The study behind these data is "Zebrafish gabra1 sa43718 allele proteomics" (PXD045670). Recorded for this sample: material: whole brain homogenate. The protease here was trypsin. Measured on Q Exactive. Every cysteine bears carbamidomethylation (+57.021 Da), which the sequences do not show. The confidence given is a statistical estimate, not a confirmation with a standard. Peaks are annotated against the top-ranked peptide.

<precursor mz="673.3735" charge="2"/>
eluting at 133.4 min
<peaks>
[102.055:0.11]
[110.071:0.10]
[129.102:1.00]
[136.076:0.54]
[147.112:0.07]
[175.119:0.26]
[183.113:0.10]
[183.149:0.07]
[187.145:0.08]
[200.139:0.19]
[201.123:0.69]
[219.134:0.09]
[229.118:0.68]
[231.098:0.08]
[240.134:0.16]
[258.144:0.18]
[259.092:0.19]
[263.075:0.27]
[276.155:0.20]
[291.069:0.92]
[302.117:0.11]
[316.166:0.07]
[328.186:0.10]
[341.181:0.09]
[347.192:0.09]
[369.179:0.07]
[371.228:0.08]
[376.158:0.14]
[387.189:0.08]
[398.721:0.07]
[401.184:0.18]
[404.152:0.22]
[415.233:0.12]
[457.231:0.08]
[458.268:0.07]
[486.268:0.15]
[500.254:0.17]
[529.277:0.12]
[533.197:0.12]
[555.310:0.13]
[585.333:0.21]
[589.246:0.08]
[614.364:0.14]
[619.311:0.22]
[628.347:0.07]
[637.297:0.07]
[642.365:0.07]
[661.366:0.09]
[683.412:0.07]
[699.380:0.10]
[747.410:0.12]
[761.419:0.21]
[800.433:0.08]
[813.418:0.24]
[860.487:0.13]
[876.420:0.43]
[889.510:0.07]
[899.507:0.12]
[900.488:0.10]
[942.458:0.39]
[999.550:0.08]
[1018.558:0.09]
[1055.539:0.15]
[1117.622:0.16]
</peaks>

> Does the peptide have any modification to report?
None.

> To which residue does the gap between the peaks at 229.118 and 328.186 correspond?
Gap: 99.068 | Match: valine (V) | Residue mass: 99.068

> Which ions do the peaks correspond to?
* 276.16 = y2
* 347.19 = y3
* 761.42 = y7
* 889.51 = y8
* 1018.56 = y9
* 1117.62 = y10
* 229.12 = b2
* 328.19 = b3
* 457.23 = b4
* 900.49 = b8
* 999.55 = b9
* 258.14 = y2-H2O
* 201.12 = a2
* 316.17 = int. PFA
* 415.23 = int. PFAV
* 486.27 = int. PFAVA
* 614.36 = int. PFAVAK
* 102.06 = imm E

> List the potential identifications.
IDVEKPFAVAKE
Reliability: confident, 99%
Other contenders: none

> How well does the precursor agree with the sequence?
The mass error is +2.6 ppm, as the calculated m/z is 673.3717.